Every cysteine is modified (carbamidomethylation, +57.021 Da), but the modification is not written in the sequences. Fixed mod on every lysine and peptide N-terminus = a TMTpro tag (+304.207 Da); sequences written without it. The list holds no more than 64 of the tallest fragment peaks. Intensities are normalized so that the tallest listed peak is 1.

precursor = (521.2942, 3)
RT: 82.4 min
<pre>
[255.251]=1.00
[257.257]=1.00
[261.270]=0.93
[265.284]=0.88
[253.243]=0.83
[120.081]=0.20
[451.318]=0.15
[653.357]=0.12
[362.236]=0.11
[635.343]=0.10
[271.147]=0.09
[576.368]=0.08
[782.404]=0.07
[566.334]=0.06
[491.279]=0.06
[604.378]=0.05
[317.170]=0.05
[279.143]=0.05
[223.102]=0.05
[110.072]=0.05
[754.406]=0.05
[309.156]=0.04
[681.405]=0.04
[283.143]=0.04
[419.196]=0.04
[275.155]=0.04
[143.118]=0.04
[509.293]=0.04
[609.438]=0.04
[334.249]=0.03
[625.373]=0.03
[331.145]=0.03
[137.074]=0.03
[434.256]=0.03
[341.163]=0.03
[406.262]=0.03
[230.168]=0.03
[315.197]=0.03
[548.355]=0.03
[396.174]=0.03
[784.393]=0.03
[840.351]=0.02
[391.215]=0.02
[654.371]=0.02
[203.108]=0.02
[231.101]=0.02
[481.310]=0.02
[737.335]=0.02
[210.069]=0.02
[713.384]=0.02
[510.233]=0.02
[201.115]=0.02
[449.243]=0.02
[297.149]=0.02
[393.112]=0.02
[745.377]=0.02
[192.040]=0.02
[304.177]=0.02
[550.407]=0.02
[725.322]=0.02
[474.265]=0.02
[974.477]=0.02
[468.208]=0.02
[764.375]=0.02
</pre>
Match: GFGSEVTEK (0.90)
Modifications: only the fixed ones | Chemical formula: C57[13C]14H114N12[15N]4O22 | Monoisotopic mass: 1560.8645 Da | Bonds covered: 6 of 8 | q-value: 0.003 | Observed mass: 1560.861 Da | Residues the ladder does not order: F2-G3, T7-E8
Matched peaks: 120.081: F immonium | 362.236: b1 | 451.318: y1 | 481.310: a2 | 566.334: b3 | 635.343: b4-H2O | 653.357: b4 | 681.405: y3 | 754.406: a5 | 764.375: b5-H2O | 782.404: b5

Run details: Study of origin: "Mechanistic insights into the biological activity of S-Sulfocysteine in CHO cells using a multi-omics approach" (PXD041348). Sample: Cricetulus griseus. Sample conditions: run type: fraction series; strain: CHO-K1 GS; material: cells; extract: tryptic peptides, high pH reversed-phase fraction; fraction: fraction 2. Proteins were cut into peptides with trypsin. Mass spectrometer used: timsTOF Pro.